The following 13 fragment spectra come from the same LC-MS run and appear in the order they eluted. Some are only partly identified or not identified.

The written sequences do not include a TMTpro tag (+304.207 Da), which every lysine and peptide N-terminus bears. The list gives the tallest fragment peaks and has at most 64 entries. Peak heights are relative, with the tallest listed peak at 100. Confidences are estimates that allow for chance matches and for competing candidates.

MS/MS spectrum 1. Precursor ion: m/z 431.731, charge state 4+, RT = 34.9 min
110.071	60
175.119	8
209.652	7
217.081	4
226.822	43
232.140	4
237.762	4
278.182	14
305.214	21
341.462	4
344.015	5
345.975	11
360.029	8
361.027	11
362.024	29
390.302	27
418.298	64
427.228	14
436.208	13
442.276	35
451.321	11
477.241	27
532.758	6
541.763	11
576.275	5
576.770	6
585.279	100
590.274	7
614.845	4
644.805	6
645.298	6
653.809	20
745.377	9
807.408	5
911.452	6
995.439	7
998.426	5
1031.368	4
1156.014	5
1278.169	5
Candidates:
- IHSEED[-18.0106]ERPIGR: 55%
- IHSEEDE[-18.0106]RPIGR: 30%
Too few site-determining ions to place the modification firmly.
Ions assigned (first sequence): 175.119 (y1 +R) | 232.140 (y2 +G) | 442.276 (y4 +PI) | 477.241 (y8++) | 541.763 (y9++ +E) | 585.279 (y10++ +S) | 653.809 (y11++ +H) | 436.208 (y11+++) | 418.298 (b1 +I) | 278.182 (b2++ +H) | 807.408 (y7-NH3) | 532.758 (y9-H2O++) | 576.275 (y10-H2O++) | 576.770 (y10-NH3++) | 644.805 (y11-H2O++) | 645.298 (y11-NH3++) | 390.302 (a1) | 427.228 (precursor-H2O++++) | 217.081 (internal SE) | 110.071 (imm H) | 305.214 (intact tag)

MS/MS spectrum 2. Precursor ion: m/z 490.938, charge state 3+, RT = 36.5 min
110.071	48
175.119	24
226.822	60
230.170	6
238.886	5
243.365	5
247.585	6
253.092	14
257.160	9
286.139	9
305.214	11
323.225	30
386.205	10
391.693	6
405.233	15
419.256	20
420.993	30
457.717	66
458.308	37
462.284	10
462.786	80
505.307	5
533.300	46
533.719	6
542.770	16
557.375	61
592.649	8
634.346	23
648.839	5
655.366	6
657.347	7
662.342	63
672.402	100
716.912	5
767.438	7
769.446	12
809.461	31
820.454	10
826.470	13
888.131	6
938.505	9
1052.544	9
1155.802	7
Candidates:
- NNQ[+0.9840]HDVAIVR: 99%
Monoisotopic mass: 1469.7911 Da
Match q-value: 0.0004
Order not fixed by the main ion series: I8-V9
Ions assigned: 175.119 (y1 +R) | 458.308 (y4 +AIV) | 557.375 (y5 +V) | 672.402 (y6 +D) | 809.461 (y7 +H) | 405.233 (y7++) | 938.505 (y8 +Q[+0.9840]) | 1052.544 (y9 +N) | 419.256 (b1 +N) | 533.300 (b2 +N) | 662.342 (b3 +Q[+0.9840]) | 457.717 (b5++ +HD) | 542.770 (b7++ +VA) | 648.839 (b9++ +IV) | 257.160 (y2-NH3) | 391.693 (b4-NH3++) | 505.307 (a2) | 634.346 (a3) | 253.092 (internal HD) | 286.139 (internal DVA) | 110.071 (imm H) | 305.214 (intact tag)

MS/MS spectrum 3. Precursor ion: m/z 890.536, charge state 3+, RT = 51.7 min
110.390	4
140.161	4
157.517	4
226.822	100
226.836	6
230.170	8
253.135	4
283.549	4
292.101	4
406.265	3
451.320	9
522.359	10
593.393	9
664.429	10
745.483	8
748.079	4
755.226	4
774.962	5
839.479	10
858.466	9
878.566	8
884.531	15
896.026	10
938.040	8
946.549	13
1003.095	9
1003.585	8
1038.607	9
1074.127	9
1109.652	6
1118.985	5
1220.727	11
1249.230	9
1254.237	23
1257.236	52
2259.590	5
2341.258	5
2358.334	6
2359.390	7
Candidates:
- TGRNPQTGKEITIAAAK isolated at M+1: 99%
Monoisotopic mass: 2667.5853 Da
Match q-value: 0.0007
Order not fixed by the main ion series: G2-K9
Ions assigned: 451.320 (y1 +K) | 522.359 (y2 +A) | 593.393 (y3 +A) | 664.429 (y4 +A) | 878.566 (y6 +TI) | 406.265 (b1 +T) | 774.962 (b9++) | 839.479 (b10++ +E) | 896.026 (b11++ +I) | 946.549 (b12++ +T) | 1003.095 (b13++ +I) | 1038.607 (b14++ +A) | 1074.127 (b15++ +A) | 1109.652 (b16++ +A) | 938.040 (b12-NH3++) | 884.531 (precursor-NH3+++)

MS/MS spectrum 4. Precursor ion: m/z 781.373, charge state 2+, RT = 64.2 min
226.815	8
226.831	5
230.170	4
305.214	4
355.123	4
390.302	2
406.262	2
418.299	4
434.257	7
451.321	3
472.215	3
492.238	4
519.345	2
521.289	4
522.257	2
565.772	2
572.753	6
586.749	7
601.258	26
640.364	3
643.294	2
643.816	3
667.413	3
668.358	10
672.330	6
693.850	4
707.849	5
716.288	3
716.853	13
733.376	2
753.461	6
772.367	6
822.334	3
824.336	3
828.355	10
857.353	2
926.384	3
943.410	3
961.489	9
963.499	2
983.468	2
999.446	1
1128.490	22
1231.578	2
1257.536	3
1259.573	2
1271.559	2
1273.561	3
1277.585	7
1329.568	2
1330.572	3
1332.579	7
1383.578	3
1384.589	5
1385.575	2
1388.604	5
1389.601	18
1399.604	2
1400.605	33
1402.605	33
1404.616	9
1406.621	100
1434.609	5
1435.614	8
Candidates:
- EGQNLDFVGGAE plus a sodium ion in place of a proton (+21.982 Da), site not determined: 90%
Ions assigned: 355.123 (y4) | 601.258 (y6 +FV) | 716.288 (y7 +D) | 943.410 (y9 +NL) | 1128.490 (y11 +GQ) | 434.257 (b1 +E) | 733.376 (b4 +GQN) | 961.489 (b6 +LD) | 926.384 (y9-NH3) | 406.262 (a1) | 772.367 (precursor-H2O++) | 305.214 (intact tag)

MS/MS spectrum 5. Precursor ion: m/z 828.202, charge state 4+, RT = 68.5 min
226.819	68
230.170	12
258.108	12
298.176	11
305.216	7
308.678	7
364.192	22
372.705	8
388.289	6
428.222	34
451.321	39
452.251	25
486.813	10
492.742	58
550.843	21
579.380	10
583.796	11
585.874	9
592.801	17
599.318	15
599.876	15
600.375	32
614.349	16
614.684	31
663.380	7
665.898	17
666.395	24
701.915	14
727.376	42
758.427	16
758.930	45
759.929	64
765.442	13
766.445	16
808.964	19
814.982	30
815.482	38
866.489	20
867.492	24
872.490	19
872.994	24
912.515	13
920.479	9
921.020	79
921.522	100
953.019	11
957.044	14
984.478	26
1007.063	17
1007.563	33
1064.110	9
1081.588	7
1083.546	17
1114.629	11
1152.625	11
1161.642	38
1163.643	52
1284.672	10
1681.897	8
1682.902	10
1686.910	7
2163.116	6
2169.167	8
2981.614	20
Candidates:
- M[+15.9949]FQQEVTITAPN[+0.9840]GLHTRPAAQFVK: 85%
Monoisotopic mass: 3308.7837 Da
Order not fixed by the main ion series: Q4-E5, T7-I8, T9-A10, G13-V23
Ions assigned: 451.321 (y1 +K) | 814.982 (y12++) | 872.490 (y13++ +N[+0.9840]) | 921.020 (y14++ +P) | 614.349 (y14+++) | 1007.063 (y16++ +TA) | 452.251 (b1 +M[+15.9949]) | 599.318 (b2 +F) | 727.376 (b3 +Q) | 984.478 (b5 +QE) | 1083.546 (b6 +V) | 912.515 (y14-NH3++) | 663.380 (b3-CH4SO) | 920.479 (b5-CH4SO) | 305.216 (intact tag) | 614.684 (y14+++ iso1) | 815.482 (y12++ iso1) | 872.994 (y13++ iso1) | 921.522 (y14++ iso1) | 1007.563 (y16++ iso1)

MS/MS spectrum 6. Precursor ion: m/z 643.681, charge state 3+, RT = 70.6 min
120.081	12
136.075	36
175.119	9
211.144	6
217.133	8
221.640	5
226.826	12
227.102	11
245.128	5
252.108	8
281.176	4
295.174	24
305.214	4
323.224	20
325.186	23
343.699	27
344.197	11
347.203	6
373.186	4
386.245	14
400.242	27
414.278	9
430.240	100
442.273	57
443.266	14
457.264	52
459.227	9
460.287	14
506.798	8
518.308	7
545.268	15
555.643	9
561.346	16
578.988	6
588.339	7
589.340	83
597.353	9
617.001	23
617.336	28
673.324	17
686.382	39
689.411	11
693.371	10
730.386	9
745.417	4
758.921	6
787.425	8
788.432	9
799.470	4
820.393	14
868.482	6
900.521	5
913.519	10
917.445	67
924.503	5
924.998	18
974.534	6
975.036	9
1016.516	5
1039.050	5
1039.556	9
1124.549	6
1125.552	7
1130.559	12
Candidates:
- HFPLNVPFQN[+0.9840]GPTR: 99%
Monoisotopic mass: 1928.0229 Da
Order not fixed by the main ion series: G11-T13
Ions assigned: 175.119 (y1 +R) | 430.240 (y4 +GPT) | 545.268 (y5 +N[+0.9840]) | 673.324 (y6 +Q) | 820.393 (y7 +F) | 917.445 (y8 +P) | 459.227 (y8++) | 1016.516 (y9 +V) | 1130.559 (y10 +N) | 442.273 (b1 +H) | 221.640 (b1++) | 589.340 (b2 +F) | 295.174 (b2++) | 343.699 (b3++ +P) | 799.470 (b4 +L) | 400.242 (b4++) | 913.519 (b5 +N) | 457.264 (b5++) | 506.798 (b6++ +V) | 414.278 (a1) | 561.346 (a2) | 211.144 (internal PL) | 217.133 (internal FP-CO) | 245.128 (internal FP) | 325.186 (internal PLN) | 344.197 (internal VPF) | 373.186 (internal PFQ) | 120.081 (imm F) | 305.214 (intact tag)

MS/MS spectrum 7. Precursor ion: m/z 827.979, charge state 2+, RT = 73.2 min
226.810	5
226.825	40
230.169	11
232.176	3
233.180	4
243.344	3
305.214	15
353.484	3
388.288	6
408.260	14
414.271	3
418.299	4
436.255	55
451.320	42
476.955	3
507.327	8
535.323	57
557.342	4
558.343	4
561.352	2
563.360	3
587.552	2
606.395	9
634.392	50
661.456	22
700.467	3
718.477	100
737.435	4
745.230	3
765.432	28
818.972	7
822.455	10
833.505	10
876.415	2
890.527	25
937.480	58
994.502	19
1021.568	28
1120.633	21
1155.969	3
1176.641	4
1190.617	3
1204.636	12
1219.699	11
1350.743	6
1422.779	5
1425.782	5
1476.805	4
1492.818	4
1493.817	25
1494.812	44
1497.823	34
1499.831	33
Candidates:
- MVVMGN[+0.9840]GPLK: 99%
Monoisotopic mass: 1653.9443 Da
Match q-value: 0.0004
Organism: Bdellovibrio bacteriovorus
Order not fixed by the main ion series: P8-L9
Ions assigned: 451.320 (y1 +K) | 661.456 (y3 +PL) | 718.477 (y4 +G) | 833.505 (y5 +N[+0.9840]) | 890.527 (y6 +G) | 1021.568 (y7 +M) | 1120.633 (y8 +V) | 1219.699 (y9 +V) | 436.255 (b1 +M) | 535.323 (b2 +V) | 634.392 (b3 +V) | 765.432 (b4 +M) | 822.455 (b5 +G) | 937.480 (b6 +N[+0.9840]) | 994.502 (b7 +G) | 1204.636 (b9 +PL) | 700.467 (y4-H2O) | 408.260 (a1) | 507.327 (a2) | 606.395 (a3) | 737.435 (a4) | 1176.641 (a9) | 818.972 (precursor-H2O++) | 305.214 (intact tag)

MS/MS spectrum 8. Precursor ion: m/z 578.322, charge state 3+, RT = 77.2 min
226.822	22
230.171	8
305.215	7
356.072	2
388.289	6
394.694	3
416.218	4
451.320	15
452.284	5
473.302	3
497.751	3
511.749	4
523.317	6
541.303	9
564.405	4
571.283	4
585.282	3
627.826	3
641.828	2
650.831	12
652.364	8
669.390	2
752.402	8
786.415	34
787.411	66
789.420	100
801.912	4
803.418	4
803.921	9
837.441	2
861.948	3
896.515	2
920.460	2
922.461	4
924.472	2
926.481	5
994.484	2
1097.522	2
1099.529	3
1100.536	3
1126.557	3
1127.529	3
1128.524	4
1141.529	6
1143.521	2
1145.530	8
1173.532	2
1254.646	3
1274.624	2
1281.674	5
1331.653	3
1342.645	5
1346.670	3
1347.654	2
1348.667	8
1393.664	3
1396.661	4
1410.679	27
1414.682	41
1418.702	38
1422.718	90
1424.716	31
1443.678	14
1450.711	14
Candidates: unknown

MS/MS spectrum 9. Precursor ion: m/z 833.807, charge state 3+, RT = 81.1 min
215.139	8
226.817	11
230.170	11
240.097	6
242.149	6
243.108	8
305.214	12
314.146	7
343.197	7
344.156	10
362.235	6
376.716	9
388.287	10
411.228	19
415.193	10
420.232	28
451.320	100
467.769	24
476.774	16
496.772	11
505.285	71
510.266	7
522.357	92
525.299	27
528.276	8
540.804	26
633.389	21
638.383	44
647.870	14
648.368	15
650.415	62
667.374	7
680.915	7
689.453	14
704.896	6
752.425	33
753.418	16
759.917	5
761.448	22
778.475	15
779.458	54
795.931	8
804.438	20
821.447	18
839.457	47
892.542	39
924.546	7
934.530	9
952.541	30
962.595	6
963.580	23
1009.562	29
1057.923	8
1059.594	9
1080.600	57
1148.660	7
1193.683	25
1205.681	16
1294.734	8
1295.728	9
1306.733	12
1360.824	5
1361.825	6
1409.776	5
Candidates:
- GYINSLGALTGGQALQ[+0.9840]QAK: 95%
Monoisotopic mass: 2498.3990 Da
Order not fixed by the main ion series: G12-Q13
Ions assigned: 451.320 (y1 +K) | 522.357 (y2 +A) | 650.415 (y3 +Q) | 779.458 (y4 +Q[+0.9840]) | 892.542 (y5 +L) | 963.580 (y6 +A) | 1148.660 (y8 +GQ) | 1205.681 (y9 +G) | 1306.733 (y10 +T) | 362.235 (b1 +G) | 525.299 (b2 +Y) | 638.383 (b3 +I) | 752.425 (b4 +N) | 839.457 (b5 +S) | 952.541 (b6 +L) | 1009.562 (b7 +G) | 1080.600 (b8 +A) | 1193.683 (b9 +L) | 1294.734 (b10 +T) | 633.389 (y3-NH3) | 761.448 (y4-H2O) | 821.447 (b5-H2O) | 934.530 (b6-H2O) | 924.546 (a6) | 215.139 (internal LT) | 242.149 (internal LGA) | 243.108 (internal GGQ) | 314.146 (internal GGQA) | 343.197 (internal GALT) | 344.156 (internal TGGQ) | 305.214 (intact tag) | 1295.728 (b10 iso1)

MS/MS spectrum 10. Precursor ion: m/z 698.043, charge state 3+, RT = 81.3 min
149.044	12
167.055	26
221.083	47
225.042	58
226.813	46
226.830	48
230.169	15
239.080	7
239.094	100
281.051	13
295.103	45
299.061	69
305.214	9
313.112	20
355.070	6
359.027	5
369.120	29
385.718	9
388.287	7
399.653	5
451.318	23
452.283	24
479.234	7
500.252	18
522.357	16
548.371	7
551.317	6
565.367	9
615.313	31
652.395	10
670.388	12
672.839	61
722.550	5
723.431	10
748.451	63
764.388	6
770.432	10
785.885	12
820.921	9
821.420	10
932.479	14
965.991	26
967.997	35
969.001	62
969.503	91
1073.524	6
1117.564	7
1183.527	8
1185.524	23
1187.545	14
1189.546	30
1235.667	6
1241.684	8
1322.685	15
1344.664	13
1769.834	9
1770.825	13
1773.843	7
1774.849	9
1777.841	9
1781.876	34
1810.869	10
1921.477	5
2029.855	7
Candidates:
- FLSALAGENDPEAK and a sodium ion in place of a proton (+21.982 Da), position not fixed by the fragments: 40%
Ions assigned: 451.318 (y1 +K) | 522.357 (y2 +A) | 748.451 (y4 +PE) | 500.252 (y6++ +ND[+21.9819]) | 764.388 (y12++) | 820.921 (y13++ +L) | 452.283 (b1 +F) | 565.367 (b2 +L) | 652.395 (b3 +S) | 723.431 (b4 +A) | 1344.664 (b10) | 305.214 (intact tag) | 821.420 (y13++ iso1)

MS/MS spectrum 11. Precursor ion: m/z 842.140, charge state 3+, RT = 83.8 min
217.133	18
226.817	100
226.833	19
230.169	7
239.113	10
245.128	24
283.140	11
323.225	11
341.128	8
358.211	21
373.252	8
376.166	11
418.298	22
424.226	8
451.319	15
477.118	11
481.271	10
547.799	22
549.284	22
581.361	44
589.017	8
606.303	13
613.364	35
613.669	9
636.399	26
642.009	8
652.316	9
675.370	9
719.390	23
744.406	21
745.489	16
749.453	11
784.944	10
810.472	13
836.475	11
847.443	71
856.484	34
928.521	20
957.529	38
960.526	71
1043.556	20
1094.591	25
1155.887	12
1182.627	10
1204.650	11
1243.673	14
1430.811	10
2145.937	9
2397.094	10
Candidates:
- EN[+0.9840]GLQIPFIIHTGYGQK: 98%
Monoisotopic mass: 2523.3983 Da
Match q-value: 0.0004
Organism: Bdellovibrio bacteriovorus
Order not fixed by the main ion series: E1-N2, P7-F8, G13-Y14, G15-Q16
Ions assigned: 451.319 (y1 +K) | 636.399 (y3 +GQ) | 856.484 (y5 +GY) | 957.529 (y6 +T) | 1094.591 (y7 +H) | 547.799 (y7++) | 549.284 (b2 +EN[+0.9840]) | 606.303 (b3 +G) | 719.390 (b4 +L) | 847.443 (b5 +Q) | 960.526 (b6 +I) | 1204.650 (b8 +PF) | 1430.811 (b10 +II) | 217.133 (internal PF-CO) | 239.113 (internal HT) | 245.128 (internal PF) | 358.211 (internal IPF)

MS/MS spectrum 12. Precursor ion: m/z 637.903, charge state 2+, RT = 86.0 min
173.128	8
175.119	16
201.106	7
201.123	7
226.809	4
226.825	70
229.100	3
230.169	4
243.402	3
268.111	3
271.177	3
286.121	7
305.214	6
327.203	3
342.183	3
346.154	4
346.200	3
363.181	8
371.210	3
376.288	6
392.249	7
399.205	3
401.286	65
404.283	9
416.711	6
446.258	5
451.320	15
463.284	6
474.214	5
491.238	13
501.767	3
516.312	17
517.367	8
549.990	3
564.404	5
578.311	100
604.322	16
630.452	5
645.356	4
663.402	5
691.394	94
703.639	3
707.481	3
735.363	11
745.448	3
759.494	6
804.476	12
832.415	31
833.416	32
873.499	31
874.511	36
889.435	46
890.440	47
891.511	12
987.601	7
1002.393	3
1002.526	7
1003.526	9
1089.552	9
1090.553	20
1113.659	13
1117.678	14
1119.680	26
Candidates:
- VLLEN[+0.9840]LLR: 99%
Monoisotopic mass: 1273.7930 Da
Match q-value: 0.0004
Organism: Bdellovibrio bacteriovorus
Order not fixed by the main ion series: none
Ions assigned: 175.119 (y1 +R) | 401.286 (y3 +LL) | 516.312 (y4 +N[+0.9840]) | 645.356 (y5 +E) | 404.283 (b1 +V) | 517.367 (b2 +L) | 630.452 (b3 +L) | 759.494 (b4 +E) | 874.511 (b5 +N[+0.9840]) | 987.601 (b6 +L) | 271.177 (y2-NH3) | 371.210 (y6-NH3++) | 376.288 (a1) | 305.214 (intact tag)

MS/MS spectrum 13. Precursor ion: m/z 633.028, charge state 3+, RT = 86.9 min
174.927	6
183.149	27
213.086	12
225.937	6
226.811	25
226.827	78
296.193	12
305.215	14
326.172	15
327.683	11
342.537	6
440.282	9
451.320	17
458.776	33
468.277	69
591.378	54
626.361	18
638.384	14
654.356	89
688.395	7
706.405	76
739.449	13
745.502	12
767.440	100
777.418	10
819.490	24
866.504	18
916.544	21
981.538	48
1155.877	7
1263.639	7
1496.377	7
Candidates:
- YWLVDPLDGT[-18.0106]K: 85%
Monoisotopic mass: 1896.0642 Da
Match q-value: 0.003
Order not fixed by the main ion series: G9-T10
Ions assigned: 451.320 (y1 +K) | 591.378 (y3 +GT[-18.0106]) | 296.193 (y3++) | 706.405 (y4 +D) | 819.490 (y5 +L) | 916.544 (y6 +P) | 458.776 (y6++) | 468.277 (b1 +Y) | 654.356 (b2 +W) | 767.440 (b3 +L) | 866.504 (b4 +V) | 981.538 (b5 +D) | 688.395 (y4-H2O) | 440.282 (a1) | 626.361 (a2) | 739.449 (a3) | 213.086 (internal DP) | 326.172 (internal DPL) | 305.215 (intact tag)

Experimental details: Proteins were cut into peptides with trypsin. Instrument used: Orbitrap Fusion Lumos.